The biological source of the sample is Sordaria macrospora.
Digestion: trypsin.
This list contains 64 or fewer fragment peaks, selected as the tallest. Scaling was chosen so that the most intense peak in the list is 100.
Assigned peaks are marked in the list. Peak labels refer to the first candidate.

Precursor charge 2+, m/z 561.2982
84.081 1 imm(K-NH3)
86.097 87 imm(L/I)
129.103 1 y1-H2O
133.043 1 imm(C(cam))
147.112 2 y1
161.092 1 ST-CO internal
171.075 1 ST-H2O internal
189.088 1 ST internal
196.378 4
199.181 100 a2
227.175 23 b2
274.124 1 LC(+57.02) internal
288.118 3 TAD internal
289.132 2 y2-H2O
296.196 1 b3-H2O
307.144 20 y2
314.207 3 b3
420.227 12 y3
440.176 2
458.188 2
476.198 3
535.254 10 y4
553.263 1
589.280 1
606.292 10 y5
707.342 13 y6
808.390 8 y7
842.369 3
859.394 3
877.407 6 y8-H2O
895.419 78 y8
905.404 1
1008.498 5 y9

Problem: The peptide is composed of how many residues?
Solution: Its length is 10 residues.

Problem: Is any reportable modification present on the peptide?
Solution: Yes, it bears carbamidomethylation on C9.

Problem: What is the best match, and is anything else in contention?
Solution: LISTTADLC(+57.02)K - 99%

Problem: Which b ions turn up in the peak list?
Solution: b2 and b3.

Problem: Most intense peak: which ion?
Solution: Ion: a2. m/z: 199.181. Corresponds to the first 2 residues (LI), charge 1+, minus CO.